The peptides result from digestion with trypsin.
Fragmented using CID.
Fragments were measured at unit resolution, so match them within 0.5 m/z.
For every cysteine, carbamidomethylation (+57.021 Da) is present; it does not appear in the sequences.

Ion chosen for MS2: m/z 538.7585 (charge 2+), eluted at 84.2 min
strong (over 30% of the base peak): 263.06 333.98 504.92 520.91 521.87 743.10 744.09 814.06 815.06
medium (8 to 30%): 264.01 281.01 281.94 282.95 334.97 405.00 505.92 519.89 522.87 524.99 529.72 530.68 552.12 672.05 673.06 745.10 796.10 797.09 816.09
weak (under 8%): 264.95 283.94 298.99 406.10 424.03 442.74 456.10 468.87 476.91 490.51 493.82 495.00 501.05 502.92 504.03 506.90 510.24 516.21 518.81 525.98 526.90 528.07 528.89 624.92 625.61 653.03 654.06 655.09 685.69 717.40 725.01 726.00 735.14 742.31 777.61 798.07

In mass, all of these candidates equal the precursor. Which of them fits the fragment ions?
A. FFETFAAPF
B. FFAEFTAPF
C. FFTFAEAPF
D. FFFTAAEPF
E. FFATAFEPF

Option: A; peptide: FFETFAAPF. Series b and y, matched ions: 10 for A, 5 for B, 4 for C, 3 for D and 3 for E.

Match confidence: almost certain
Assigned peaks:
b6 743.10
y2 263.06
y3 333.98
b7 814.06
b6 isotope 744.09
b7 isotope 815.06
b5 672.05
precursor-H2O^2 529.72
y4 405.00
b7-H2O 796.10
b4 524.99
y5 552.12
b5 isotope 673.06
b5-H2O 654.06
b3 424.03
y6 653.03
b4 isotope 525.98
b5-H2O isotope 655.09